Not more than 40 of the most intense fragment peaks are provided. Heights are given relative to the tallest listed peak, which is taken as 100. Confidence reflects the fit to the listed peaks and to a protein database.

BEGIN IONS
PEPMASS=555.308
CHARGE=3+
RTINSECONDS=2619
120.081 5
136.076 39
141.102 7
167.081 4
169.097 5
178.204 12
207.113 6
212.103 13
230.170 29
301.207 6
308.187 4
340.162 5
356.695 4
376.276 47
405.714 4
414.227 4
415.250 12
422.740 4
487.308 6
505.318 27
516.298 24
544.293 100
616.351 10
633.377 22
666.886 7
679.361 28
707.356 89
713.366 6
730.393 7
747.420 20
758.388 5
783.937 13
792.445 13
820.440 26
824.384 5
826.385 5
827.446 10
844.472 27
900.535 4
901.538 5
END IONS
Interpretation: (+229.16)-ANEYLPNQEK(+229.16)
Match probability: 0.99
Not ruled out: n/a
Modified residues: a TMT 6/10/11-plex tag on the N-terminus and a TMT 6/10/11-plex tag on K10 | Molecular formula: C68[13C]8H120N16[15N]2O23 | Theoretical neutral mass: 1662.8983 Da | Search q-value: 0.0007 | Taxon: Mus musculus | Order taken from the database: none
Ion assignments: 136.076 Imm-Y, 212.103 internal-PN, 230.170 cleaved tag, 301.207 b1+, 308.187 y3-H2O++, 340.162 internal-PNQ, 376.276 y1+, 414.227 y5-NH3++, 415.250 b2+, 422.740 y5++, 487.308 y2-H2O+, 505.318 y2+, 516.298 a3+, 544.293 b3+, 616.351 y3-NH3+, 633.377 y3+, 679.361 a4+, 707.356 b4+, 730.393 y4-NH3+, 747.420 y4+, 792.445 a5+, 820.440 b5+, 827.446 y5-NH3+, 844.472 y5+

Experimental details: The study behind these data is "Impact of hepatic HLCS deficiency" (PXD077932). The material is from Mus musculus. Sample details: run type: fraction series; material: liver; genotype: Hlcs floxed; time: 24 h fasted; tmt mix: eGFP-injected control and iCre-injected Hlcs liver knockout; fraction: 14. Digestion protease: trypsin. These are HCD spectra acquired on Orbitrap Fusion Lumos.